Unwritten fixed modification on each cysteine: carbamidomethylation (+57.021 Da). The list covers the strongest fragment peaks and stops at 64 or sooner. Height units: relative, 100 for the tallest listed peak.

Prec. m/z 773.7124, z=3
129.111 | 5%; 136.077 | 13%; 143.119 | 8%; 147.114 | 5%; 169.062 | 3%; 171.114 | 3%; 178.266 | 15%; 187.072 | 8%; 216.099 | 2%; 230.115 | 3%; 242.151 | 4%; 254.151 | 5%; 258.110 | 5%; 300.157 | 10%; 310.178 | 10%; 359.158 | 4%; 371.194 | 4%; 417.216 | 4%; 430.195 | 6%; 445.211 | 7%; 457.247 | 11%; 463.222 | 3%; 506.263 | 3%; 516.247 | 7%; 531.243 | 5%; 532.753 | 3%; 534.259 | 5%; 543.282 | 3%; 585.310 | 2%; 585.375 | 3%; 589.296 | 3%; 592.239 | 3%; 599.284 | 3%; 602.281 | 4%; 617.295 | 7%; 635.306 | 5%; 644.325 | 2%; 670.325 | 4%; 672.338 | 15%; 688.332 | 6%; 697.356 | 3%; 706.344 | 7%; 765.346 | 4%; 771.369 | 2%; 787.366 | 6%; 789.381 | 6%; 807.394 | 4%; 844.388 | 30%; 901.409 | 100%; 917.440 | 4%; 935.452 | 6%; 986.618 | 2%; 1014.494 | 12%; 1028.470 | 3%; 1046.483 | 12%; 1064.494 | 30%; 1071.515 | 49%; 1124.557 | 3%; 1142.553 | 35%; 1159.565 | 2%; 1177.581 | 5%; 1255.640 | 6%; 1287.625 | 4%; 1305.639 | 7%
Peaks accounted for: 136.08 immonium Y, 143.12 internal GI-CO, 147.11 y1, 169.06 b2-H2O, 171.11 internal GI, 187.07 b2, 216.10 internal SQ, 230.12 internal TQ, 242.15 internal IAG, 258.11 internal QE, 300.16 b3, 310.18 y2, 359.16 internal TQE, 371.19 internal QEI, 430.20 internal ATQE, 445.21 b4-H2O, 457.25 y3, 463.22 b4, 506.26 a5, 516.25 b5-H2O, 534.26 b5, 585.31 y4, 617.30 b6-H2O, 635.31 b6, 672.34 y5, 688.33 b7-H2O, 706.34 b7, 787.37 y6, 789.38 b8-H2O, 807.39 b8, 844.39 y7, 901.41 y8, 917.44 b9-H2O, 935.45 b9, 1014.49 y9, 1046.48 b10-H2O, 1064.49 b10, 1071.52 y10, 1142.55 y11, 1159.57 b11-H2O, 1177.58 b11, 1255.64 y12, 1287.63 b13-H2O, 1305.64 b13
Top hit: EGIYATATQEIAGLGGDSQFYK - 99%
Mods: none | Molecular formula: C103H155N25O36 | Precursor mass error: +3.8 ppm | Bonds covered: 20 of 21 | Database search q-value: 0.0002

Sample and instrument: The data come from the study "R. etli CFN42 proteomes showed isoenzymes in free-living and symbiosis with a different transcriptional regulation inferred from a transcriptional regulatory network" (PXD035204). Taxon: Rhizobium etli CFN 42. Protease: trypsin. MS2 spectra: HCD, acquired on LTQ.